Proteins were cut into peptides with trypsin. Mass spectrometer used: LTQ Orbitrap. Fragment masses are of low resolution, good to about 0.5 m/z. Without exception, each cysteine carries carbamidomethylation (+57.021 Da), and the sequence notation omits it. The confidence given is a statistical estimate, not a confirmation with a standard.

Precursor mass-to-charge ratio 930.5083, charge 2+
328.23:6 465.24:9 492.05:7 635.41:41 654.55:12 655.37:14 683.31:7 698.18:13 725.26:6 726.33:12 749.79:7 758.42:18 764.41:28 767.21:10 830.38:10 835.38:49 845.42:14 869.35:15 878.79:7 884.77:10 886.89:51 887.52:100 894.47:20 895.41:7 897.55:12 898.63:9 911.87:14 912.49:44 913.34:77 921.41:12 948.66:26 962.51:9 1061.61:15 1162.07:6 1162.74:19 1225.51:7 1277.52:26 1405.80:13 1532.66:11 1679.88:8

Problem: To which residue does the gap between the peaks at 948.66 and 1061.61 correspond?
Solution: Between the peaks lies a gap of 112.95, matching leucine or isoleucine (L/I), for which the residue mass is 113.08.

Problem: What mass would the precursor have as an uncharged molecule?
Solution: A neutral mass of 1859.002 Da follows from (m/z − 1.00728) × 2.

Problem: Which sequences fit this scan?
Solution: IGGVQQDTILAEGLHFR[Label:13C(6)]
Confidence: high

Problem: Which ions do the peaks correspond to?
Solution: y7 = 835.38, b9 = 912.49, y5 = 635.41, y6 = 764.41, y11 = 1277.52, y8 = 948.66, b9-H2O = 894.47, y10 = 1162.74, y9 = 1061.61, y15²⁺ = 845.42, y12 = 1405.80, b7 = 698.18, p-H2O²⁺ = 921.41, b15 = 1532.66, b15²⁺ or y13²⁺ = 767.21, y3 = 465.24, b16 = 1679.88, b12 = 1225.51, y2 = 328.23

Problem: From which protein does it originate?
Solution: Prohibitin-2 (Phb2, O35129), residues 55 to 71.

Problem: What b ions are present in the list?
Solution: b7, b9, b12, b15 and b16.